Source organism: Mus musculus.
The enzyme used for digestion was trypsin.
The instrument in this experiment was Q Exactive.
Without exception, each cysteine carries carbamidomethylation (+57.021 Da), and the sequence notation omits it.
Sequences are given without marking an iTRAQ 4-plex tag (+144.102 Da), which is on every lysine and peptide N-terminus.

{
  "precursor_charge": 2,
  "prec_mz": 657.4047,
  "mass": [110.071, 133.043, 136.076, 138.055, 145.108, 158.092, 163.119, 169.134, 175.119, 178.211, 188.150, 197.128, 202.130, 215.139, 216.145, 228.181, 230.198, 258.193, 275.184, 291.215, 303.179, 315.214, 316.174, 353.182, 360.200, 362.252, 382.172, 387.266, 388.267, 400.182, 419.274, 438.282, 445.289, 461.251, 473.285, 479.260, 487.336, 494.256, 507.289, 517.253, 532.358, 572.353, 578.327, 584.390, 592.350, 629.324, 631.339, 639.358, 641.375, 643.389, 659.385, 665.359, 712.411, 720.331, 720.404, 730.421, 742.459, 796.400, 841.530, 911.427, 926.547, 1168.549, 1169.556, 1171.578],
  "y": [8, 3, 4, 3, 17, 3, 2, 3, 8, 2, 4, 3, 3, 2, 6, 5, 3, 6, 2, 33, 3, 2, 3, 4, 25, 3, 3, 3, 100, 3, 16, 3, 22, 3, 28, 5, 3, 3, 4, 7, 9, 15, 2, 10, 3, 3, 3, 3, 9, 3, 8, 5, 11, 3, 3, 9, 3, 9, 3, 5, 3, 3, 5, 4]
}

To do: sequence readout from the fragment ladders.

Precursor m/z 657.4047 at 2+ works out to 1312.795 Da neutral mass.

y series, C-terminal end first, starting from the mass of water plus a proton (19.018):
y1 291.215: +272.197 = K(+144.10)
y2 388.267: +97.052 = P
y3 487.336: +99.069 = V
y4 584.390: +97.054 = P
y6 742.459: +158.069 = perhaps A + S, or G + T (order unknown)
y7 841.530: +99.071 = V
From the last y ion up to MH+: 472.27 = a stretch of undetermined residues

The b series is read from the N-terminus and starts from a proton (1.007):
b1 202.130: +201.123 = G with the terminal +144.10
b2 303.179: +101.049 = T
b3 360.200: +57.021 = G
b4 473.285: +113.085 = L/I
b5 572.353: +99.068 = V
b6 659.385: +87.032 = S
b7 730.421: +71.036 = A
b9 926.547: +196.126 = perhaps P + V (order unknown)
From the end of the b ladder to the whole peptide (MH+, less water): 369.24 = perhaps K(+144.10) + P (order unknown)

With a calculated mass of 1312.796 Da, GTGIVSAPVPK is the matched peptide. The mass differences alone cannot distinguish L from I.

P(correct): 0.99
Peaks accounted for:
  145.108 tag ion
  169.134 PV-CO internal
  197.128 PV internal
  202.130 b1+
  275.184 a2+
  291.215 y1+
  303.179 b2+
  360.200 b3+
  388.267 y2+
  445.289 a4+
  473.285 b4+
  487.336 y3+
  572.353 b5+
  584.390 y4+
  641.375 b6-H2O+
  659.385 b6+
  712.411 b7-H2O+
  730.421 b7+
  742.459 y6+
  841.530 y7+
  926.547 b9+